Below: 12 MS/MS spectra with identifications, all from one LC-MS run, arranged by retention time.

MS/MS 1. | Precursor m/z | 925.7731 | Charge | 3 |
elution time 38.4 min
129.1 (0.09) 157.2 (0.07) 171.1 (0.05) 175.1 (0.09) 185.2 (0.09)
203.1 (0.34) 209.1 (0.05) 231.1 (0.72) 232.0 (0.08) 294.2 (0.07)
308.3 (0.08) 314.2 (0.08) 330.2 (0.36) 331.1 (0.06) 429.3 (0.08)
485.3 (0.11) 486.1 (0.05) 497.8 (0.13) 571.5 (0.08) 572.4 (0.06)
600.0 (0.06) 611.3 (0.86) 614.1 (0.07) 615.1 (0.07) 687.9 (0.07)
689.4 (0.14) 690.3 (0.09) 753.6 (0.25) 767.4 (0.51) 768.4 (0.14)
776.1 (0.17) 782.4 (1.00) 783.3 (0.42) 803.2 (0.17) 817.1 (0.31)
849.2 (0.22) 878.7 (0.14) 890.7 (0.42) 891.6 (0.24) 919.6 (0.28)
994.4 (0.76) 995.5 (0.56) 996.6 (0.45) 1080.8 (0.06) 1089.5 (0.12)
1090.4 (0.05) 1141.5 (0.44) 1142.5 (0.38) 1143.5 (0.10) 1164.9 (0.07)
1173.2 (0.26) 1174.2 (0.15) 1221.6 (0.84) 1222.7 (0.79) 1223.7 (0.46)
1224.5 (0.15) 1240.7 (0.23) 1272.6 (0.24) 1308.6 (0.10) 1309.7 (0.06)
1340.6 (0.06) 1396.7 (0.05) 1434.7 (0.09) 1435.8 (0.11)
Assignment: TEVVCKQCEAHLGHVFPDGPGPNGQR, strong, 90%
Annotated peaks:
ion	m/z
y1-18	157.2
y1	175.1
a2	203.1
b2	231.1
b3	330.2
b4	429.3
y10^2	497.8
y6-17	611.3
y13^2	689.4
y8	782.4
y8 M+1	783.3
y24^3	849.2
y17^2	878.7
y10	994.4
y10 M+1	995.5
y11	1141.5
y11 M+1	1142.5
y12	1240.7
y14	1434.7

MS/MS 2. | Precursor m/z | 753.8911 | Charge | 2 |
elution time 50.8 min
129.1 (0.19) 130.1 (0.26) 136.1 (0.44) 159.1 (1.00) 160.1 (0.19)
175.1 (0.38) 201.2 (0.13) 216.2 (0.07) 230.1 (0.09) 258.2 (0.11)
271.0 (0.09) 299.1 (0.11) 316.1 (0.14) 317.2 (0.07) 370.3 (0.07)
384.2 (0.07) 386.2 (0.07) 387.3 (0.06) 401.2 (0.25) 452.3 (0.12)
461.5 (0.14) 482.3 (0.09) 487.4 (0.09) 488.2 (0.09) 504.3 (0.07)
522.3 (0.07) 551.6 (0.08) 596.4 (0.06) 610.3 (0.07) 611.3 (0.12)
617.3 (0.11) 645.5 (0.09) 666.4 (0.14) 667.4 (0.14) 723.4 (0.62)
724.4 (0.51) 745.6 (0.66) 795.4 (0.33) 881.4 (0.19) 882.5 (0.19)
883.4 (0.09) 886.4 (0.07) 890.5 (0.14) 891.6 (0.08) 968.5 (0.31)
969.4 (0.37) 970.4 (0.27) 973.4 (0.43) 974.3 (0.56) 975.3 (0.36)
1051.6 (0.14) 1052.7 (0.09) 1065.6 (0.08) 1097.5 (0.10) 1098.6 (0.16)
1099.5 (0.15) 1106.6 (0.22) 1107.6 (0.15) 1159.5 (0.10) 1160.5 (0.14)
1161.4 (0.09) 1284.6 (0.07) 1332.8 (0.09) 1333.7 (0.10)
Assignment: REDCLPYAATVLR, strong, 90%
Annotated peaks:
ion	m/z
a1	129.1
imm(Y)	136.1
y1	175.1
a2	258.2
y3-17	370.3
b3-17	384.2
b3	401.2
y4	488.2
b4	504.3
b11^2	610.3
y11^2	611.3
b5	617.3
y8	890.5
y8 M+1	891.6
y10	1106.6
y10 M+1	1107.6
b12	1332.8
y12-17	1333.7

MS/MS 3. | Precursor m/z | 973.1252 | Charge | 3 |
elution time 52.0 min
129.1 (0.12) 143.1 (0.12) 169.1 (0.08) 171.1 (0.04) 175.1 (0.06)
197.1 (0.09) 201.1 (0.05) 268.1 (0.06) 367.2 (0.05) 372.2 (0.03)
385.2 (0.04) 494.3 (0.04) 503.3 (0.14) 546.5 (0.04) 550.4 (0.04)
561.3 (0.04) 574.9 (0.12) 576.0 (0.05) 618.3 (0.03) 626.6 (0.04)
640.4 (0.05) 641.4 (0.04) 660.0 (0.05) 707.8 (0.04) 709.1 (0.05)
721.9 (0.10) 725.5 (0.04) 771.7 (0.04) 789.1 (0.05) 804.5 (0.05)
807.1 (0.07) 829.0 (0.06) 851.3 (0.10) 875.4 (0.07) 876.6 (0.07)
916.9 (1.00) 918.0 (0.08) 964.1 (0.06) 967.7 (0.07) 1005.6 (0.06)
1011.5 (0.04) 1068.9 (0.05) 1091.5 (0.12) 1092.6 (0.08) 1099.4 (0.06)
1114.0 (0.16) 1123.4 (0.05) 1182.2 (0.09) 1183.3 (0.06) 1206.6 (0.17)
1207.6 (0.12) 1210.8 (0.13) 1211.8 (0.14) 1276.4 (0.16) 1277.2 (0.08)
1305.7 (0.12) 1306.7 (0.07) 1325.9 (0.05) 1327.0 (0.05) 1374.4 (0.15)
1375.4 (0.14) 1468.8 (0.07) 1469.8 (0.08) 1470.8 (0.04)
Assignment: GIPVMGHSEGICHMYVDSEASVDKVTR, strong, 90%
Annotated peaks:
ion	m/z
a2	143.1
b2	171.1
y1	175.1
b3	268.1
b4	367.2
y4	503.3
y10^2	546.5
y5	618.3
b13^2	660.0
b14^2	725.5
y7	804.5
y23^3	851.3
y8	875.4
y18^2	1005.6
y10	1091.5
y10 M+1	1092.6
y20^2	1114.0
y21^2	1182.2
y11	1206.6
y11 M+1	1207.6
y22^2	1210.8
y23^2	1276.4
y12	1305.7
y12 M+1	1306.7
y24^2	1325.9
y25^2	1374.4
y13	1468.8
y13 M+1	1469.8

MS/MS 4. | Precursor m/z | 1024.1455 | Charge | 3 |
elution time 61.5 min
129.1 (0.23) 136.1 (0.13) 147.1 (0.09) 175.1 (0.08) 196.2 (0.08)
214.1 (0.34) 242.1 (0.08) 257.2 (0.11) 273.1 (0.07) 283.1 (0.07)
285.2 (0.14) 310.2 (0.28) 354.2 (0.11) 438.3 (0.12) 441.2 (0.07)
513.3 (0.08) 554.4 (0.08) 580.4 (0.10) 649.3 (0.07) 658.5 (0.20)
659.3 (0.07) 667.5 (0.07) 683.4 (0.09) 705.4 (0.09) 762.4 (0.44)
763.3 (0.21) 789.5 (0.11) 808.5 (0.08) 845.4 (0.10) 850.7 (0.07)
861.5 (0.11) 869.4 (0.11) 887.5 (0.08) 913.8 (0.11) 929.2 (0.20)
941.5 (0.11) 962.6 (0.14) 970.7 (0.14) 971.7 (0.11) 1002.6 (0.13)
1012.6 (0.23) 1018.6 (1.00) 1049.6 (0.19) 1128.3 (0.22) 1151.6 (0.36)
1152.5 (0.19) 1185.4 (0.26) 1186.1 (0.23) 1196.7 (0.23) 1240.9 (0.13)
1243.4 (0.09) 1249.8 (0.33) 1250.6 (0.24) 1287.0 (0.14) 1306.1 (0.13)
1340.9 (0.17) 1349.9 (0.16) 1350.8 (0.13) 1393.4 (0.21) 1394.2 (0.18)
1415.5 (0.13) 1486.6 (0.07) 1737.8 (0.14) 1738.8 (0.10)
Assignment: QLKESGYCTGHEPDSLEFSTVGGWVSTR, strong, 90%
Annotated peaks:
ion	m/z
imm(Y)	136.1
y1	175.1
a2	214.1
b2	242.1
b12^2	667.5
y6	705.4
y7	762.4
b7-17 or b22^3	789.5
y8	861.5
y16^2	869.4
b17-18^2	929.2
y9	962.6
y18^2 or b18-18^2	1002.6
p-18^3	1018.6
y10	1049.6
y11	1196.7
y23^2	1243.4
y24^2	1287.0
y26^2	1415.5
y16	1737.8
y16 M+1	1738.8

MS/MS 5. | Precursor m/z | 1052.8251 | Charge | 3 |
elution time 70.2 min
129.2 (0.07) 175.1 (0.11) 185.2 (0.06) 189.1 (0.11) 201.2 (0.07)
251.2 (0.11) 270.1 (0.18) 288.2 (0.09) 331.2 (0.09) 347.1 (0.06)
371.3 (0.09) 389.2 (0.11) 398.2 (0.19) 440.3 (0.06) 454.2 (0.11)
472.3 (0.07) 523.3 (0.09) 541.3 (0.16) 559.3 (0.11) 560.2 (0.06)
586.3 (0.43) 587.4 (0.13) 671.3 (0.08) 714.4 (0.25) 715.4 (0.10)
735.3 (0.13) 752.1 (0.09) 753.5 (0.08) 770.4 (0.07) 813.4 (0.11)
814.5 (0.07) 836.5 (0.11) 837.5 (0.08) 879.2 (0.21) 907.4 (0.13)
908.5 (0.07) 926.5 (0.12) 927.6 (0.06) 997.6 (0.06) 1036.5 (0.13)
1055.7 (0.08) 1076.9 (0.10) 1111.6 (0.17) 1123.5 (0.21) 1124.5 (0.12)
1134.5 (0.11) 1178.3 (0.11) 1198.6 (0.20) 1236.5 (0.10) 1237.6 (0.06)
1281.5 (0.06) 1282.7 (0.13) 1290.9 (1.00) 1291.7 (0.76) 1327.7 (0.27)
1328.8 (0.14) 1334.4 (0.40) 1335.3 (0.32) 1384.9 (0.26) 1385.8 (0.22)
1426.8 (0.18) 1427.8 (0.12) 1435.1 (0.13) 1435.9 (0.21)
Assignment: TSVTTSPQSDMMREQLQLSEATGTCLGER, strong, 90%
Annotated peaks:
ion	m/z
y1	175.1
b2	189.1
b3-18	270.1
b3	288.2
b4-18	371.3
b4	389.2
y9^2	454.2
b5-18	472.3
b6-18 or y5-18	559.3
y7	735.3
y8	836.5
y8 M+1	837.5
y9	907.4
y9 M+1	908.5
y10	1036.5
y19^2	1076.9
y11	1123.5
y11 M+1	1124.5
y20^2	1134.5
y21^2	1178.3
y12	1236.5
y12 M+1	1237.6
y23^2 or b24^2	1290.9
y24^2	1334.4
y25^2	1384.9
y26^2	1435.1

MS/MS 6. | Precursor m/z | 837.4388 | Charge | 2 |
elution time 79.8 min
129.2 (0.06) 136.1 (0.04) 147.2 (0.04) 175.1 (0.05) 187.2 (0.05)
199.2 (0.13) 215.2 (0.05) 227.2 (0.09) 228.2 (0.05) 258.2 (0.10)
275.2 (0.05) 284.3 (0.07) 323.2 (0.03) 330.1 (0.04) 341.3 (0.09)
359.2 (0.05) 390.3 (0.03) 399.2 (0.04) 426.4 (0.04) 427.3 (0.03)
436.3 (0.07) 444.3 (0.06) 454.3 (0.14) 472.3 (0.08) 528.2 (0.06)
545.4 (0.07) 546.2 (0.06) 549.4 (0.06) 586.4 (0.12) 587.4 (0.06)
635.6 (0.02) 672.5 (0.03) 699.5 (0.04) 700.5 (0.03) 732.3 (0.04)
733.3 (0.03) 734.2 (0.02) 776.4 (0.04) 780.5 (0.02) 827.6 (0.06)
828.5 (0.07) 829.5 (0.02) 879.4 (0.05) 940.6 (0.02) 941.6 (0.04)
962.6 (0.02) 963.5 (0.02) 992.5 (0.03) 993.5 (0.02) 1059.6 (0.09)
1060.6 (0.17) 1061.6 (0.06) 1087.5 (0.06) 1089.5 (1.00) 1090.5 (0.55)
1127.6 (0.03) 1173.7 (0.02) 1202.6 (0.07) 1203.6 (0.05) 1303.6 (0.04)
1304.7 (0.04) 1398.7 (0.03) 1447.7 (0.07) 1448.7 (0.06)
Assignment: LLGSTIPLCSAQWER, strong, 90%
Annotated peaks:
ion	m/z
y1	175.1
a2	199.2
b2	227.2
b3	284.3
a5	444.3
b5-18	454.3
b5	472.3
y9^2	545.4
y6	776.4
p-18^2	828.5
y7	879.4
y8	992.5
y8 M+1	993.5
y9	1089.5
y9 M+1	1090.5
y10	1202.6
y10 M+1	1203.6
y11	1303.6
y11 M+1	1304.7
y13	1447.7
y13 M+1	1448.7

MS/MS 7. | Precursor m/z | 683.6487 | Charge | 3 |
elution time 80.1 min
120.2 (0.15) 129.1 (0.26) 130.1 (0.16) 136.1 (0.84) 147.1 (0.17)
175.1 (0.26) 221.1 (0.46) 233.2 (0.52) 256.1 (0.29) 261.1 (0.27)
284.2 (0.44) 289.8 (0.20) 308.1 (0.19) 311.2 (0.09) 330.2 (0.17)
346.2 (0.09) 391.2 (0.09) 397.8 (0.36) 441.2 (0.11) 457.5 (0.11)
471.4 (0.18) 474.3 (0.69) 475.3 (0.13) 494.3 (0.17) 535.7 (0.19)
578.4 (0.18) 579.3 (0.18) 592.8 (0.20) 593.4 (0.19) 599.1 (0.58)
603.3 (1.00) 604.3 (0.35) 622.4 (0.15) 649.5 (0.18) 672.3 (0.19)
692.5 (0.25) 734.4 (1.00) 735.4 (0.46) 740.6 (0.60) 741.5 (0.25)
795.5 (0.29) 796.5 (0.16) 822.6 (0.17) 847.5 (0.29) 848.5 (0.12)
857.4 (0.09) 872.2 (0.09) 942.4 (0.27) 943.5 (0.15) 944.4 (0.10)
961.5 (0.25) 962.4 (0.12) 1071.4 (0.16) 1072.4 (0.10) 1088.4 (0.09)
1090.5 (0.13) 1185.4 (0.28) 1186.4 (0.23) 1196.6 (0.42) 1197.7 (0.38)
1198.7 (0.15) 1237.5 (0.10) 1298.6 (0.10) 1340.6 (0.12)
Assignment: QQAMHLCFENLMEGIER, strong, 90%
Annotated peaks:
ion	m/z
imm(F)	120.2
y1	175.1
b3-17	311.2
b4-18	441.2
b8-18^2	471.4
y4	474.3
y4 M+1	475.3
b5-17	579.3
y5	603.3
y5 M+1	604.3
b11-18^2	649.5
y6	734.4
y6 M+1	735.4
y7	847.5
y7 M+1	848.5
b8-17	942.4
b8-17 M+1	943.5
y8	961.5
y8 M+1	962.4
b9-17	1071.4
b9-17 M+1	1072.4
b9	1088.4
y9	1090.5
y10	1237.5
b11-17	1298.6
y11	1340.6

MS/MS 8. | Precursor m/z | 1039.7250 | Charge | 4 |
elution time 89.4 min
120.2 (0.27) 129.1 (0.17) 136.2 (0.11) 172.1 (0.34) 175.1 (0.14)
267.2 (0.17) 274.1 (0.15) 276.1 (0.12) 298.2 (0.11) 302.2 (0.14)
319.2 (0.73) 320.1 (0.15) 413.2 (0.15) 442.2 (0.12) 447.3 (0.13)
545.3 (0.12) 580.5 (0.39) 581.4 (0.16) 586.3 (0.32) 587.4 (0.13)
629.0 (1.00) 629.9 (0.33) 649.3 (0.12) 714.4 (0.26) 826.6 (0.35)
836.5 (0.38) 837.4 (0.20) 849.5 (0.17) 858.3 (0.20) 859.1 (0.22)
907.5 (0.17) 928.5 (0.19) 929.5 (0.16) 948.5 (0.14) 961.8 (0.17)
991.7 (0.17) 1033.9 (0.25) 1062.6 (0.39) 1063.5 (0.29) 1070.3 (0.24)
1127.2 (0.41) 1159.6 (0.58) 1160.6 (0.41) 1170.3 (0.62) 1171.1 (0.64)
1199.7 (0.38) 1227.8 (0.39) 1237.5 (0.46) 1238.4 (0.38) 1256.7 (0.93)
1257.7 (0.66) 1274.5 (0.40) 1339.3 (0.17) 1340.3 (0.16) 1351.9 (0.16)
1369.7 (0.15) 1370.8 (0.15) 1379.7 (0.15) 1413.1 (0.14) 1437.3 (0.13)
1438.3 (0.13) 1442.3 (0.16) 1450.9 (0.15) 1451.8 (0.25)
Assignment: NGFQDSPCEDEWESRFYFHPISDLPPPEPYVQTTK, strong, 90%
Annotated peaks:
ion	m/z
imm(F)	120.2
y1-18	129.1
imm(Y)	136.2
b2	172.1
y3^2	175.1
b3-17	302.2
b3	319.2
b4	447.3
b5-17	545.3
y10^2	580.5
y11^2	629.0
b6	649.3
y7	836.5
y7 M+1	837.4
b8	849.5
y8-17	948.5
y18^2	1033.9
y9	1062.6
y9 M+1	1063.5
y10	1159.6
y10 M+1	1160.6
y29^3	1170.3
y31^3	1237.5
y11	1256.7
y11 M+1	1257.7
y12	1369.7
y12 M+1	1370.8
b24^2	1450.9

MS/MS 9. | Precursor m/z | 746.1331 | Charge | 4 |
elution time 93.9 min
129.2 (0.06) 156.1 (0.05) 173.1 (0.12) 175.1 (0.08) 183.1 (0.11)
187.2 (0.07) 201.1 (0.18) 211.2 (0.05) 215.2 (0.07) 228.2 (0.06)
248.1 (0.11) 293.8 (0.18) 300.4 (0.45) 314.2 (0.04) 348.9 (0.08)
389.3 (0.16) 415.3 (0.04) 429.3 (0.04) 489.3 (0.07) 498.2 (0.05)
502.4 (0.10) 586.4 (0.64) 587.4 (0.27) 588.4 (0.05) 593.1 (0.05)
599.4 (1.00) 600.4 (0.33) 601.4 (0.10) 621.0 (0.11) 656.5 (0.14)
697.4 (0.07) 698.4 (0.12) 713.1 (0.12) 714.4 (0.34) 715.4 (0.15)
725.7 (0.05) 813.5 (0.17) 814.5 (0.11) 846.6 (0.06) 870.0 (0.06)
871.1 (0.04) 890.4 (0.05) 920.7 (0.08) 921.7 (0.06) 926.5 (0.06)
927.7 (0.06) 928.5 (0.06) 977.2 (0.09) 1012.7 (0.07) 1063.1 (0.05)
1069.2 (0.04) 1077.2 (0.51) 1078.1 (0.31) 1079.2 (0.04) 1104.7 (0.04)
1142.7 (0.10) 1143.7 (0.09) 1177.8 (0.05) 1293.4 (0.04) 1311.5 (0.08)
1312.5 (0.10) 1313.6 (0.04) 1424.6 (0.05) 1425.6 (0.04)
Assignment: AELTTLLEQWEKEHGSGQDMVPILTR, strong, 90%
Chemical formula: C130H209N35O43S | Calculated mass: 2980.4964 Da
Annotated peaks:
ion	m/z
a2	173.1
y1	175.1
b2-18	183.1
b2	201.1
y5^2	300.4
b3	314.2
y3	389.3
b4	415.3
y4	502.4
y5	599.4
y5 M+1	600.4
y6	698.4
y8-18	926.5
b19^2	1077.2
b20^2	1142.7

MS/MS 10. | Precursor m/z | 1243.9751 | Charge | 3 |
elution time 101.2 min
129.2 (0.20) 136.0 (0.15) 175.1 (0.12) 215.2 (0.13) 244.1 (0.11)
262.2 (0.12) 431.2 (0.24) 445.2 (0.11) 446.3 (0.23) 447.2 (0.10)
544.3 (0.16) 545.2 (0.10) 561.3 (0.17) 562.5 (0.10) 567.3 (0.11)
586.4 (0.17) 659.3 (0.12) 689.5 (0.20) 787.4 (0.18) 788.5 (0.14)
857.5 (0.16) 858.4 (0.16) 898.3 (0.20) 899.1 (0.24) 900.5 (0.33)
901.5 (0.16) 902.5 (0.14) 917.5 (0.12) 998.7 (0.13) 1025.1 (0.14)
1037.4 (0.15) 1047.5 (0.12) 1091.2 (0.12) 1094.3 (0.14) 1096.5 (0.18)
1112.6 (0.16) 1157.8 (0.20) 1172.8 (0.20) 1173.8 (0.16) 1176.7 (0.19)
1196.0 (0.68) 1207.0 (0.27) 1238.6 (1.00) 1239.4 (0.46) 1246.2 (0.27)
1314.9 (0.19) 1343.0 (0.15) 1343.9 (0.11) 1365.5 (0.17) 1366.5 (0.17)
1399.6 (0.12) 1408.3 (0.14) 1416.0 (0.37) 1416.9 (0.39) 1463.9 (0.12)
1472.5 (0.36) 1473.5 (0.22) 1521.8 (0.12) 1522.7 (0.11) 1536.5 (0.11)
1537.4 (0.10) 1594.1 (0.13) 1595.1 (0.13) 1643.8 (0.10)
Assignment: LTSELDKLTTLYENLSIHNQQLEEEVKDLADK, very strong, 99%
Chemical formula: C162H265N41O59 | Calculated mass: 3728.8996 Da
Annotated peaks:
ion	m/z
y1-18	129.2
imm(Y)	136.0
b2	215.2
y2-18	244.1
y2	262.2
b4	431.2
y4	446.3
b5	544.3
y5	561.3
b6	659.3
y6	689.5
b7	787.4
y7	788.5
b8	900.5
b8 M+1	901.5
y8	917.5
y17^2	998.7
b20^2	1157.8
y30^3	1172.8
y20^2	1176.7
y22^2	1314.9
b23^2	1343.0
y23^2	1365.5
y24^2	1416.0
y12	1416.9
y25^2	1472.5
y26^2	1536.5
y27^2	1594.1

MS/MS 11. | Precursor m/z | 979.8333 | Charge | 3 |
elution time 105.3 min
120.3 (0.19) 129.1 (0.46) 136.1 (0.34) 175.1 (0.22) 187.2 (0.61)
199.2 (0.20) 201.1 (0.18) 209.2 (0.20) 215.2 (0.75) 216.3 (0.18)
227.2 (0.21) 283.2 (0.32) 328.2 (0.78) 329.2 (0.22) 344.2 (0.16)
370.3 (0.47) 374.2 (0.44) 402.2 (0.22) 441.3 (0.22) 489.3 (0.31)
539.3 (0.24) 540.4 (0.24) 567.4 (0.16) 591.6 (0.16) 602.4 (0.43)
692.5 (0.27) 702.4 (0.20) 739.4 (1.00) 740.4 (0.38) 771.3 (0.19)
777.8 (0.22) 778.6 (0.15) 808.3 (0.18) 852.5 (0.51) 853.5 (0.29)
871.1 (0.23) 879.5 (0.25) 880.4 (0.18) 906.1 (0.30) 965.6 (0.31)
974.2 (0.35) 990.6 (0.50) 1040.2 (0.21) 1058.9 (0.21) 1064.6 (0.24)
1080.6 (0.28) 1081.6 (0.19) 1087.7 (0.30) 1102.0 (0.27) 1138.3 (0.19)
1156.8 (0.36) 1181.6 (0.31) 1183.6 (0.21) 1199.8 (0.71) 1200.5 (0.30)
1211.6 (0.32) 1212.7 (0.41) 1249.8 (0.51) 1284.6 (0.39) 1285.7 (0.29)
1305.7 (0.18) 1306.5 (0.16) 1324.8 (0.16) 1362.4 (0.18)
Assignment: TLLIVSHDQGFLDDVCTDIIHLDAQR, strong, 90%
Annotated peaks:
ion	m/z
y1	175.1
a2	187.2
b2	215.2
b3	328.2
y6^2	370.3
y3	374.2
b4	441.3
y4	489.3
y10^2	591.6
y5	602.4
y12^2	692.5
y6	739.4
y6 M+1	740.4
y20^3	771.3
b14^2	777.8
y7	852.5
y7 M+1	853.5
y23^3	871.1
b8	879.5
b8 M+1	880.4
y8	965.6
p-18^3	974.2
b10	1064.6
y9	1080.6
y9 M+1	1081.6
y19^2	1087.7
y10	1181.6
y21^2	1199.8
b11	1211.6
y11	1284.6
y11 M+1	1285.7
y23^2	1305.7
b12	1324.8
y24^2	1362.4

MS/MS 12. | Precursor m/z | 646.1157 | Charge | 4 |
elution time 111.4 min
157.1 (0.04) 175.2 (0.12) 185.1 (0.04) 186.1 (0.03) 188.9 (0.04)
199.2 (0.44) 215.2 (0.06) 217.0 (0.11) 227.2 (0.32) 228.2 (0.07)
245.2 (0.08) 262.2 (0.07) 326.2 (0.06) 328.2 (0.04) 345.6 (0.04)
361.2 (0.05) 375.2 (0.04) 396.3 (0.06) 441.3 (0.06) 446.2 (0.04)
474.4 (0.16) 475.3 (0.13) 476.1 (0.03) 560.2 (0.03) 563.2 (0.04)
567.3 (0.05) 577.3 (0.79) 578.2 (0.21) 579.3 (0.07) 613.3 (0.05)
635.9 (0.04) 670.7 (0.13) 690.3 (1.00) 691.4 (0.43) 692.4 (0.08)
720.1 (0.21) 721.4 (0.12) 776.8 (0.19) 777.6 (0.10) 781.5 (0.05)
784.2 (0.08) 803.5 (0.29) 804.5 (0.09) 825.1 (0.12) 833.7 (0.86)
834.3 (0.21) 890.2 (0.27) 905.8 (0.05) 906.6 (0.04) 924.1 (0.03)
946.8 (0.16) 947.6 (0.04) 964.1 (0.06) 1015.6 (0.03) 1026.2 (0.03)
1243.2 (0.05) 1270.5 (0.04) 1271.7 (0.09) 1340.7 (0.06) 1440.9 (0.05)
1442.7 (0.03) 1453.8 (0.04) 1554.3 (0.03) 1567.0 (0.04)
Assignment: LLVDSKDDERVPALNLLICLVSR, strong, 90%
Annotated peaks:
ion	m/z
y1-18	157.1
y1	175.2
a2	199.2
b2	227.2
y2-17	245.2
y2	262.2
b3	326.2
y3	361.2
b4	441.3
y4	474.4
y5	577.3
y5 M+1	578.2
b11^2	635.9
y6	690.3
y6 M+1	691.4
b13^2	720.1
b14^2	776.8
y14^2	784.2
y7	803.5
y7 M+1	804.5
b15^2	833.7
b16^2	890.2
b17^2	946.8
b9	1015.6
b11	1270.5
y14	1567.0

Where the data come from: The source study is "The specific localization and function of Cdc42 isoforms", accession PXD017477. The sample was sourced from Homo sapiens. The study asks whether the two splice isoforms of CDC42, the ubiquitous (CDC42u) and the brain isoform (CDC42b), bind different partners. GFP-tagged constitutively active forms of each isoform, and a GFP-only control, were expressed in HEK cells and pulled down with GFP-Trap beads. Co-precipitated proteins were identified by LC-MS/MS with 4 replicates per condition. Sample details: strain: HEK; material: cell lysate; extract: GFP-Trap immunoprecipitation, on-bead trypsin/LysC digest; time: 2 days after transfection. Peptides were produced with trypsin as the protease. The measurements used Orbitrap Fusion as the mass spectrometer and HCD for fragmentation. Fragment m/z values are accurate only to about 0.5.